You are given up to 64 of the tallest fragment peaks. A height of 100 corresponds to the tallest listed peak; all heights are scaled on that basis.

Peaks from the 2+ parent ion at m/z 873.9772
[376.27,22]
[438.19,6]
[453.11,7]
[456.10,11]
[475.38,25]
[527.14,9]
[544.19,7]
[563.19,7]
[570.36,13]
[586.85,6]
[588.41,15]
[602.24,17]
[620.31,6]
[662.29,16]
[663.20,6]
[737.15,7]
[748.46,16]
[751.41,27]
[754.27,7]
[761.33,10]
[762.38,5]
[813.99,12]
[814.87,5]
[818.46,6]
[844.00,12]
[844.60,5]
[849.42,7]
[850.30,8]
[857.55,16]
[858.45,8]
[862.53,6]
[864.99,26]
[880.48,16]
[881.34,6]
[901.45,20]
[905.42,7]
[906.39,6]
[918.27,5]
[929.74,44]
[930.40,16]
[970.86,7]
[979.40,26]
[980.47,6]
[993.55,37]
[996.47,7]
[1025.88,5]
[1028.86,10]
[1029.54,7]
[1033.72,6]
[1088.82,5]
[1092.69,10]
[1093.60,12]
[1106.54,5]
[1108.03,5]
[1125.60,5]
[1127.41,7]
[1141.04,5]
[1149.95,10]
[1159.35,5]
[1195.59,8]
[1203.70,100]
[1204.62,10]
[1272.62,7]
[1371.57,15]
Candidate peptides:
- QDDGGAPILEYIVK[TMT6plex] [0.99]
Modifications: a TMT 6/10/11-plex tag on K14
Monoisotopic mass: 1745.9403 Da
Error: -0.2 ppm
Intensity explained: 55%
Bonds covered: 7 of 13
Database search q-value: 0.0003
Species: Homo sapiens
Neutral mass: 1745.940 Da
Annotation: 376.27 y1, 456.10 b5-NH3, 475.38 y2, 527.14 b6-NH3, 544.19 b6, 570.36 y3-H2O, 588.41 y3, 602.24 y8^2+, 751.41 y4, 754.27 b8, 849.42 b9-H2O, 850.30 b9-NH3, 862.53 y5-H2O, 864.99 precursor-H2O^2+, 880.48 y5, 881.34 y5 13C, 979.40 b10-NH3, 980.47 b10-NH3 13C, 993.55 y6, 996.47 b10, 1159.35 b11, 1203.70 y8, 1204.62 y8 13C, 1272.62 b12, 1371.57 b13

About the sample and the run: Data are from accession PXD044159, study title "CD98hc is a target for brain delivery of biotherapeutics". The specimen is from Homo sapiens. Enzyme: trypsin. The mass spectrometer used was Orbitrap Fusion, with CID as the fragmentation method. Fragments were measured at unit resolution, so match them within 0.5 m/z.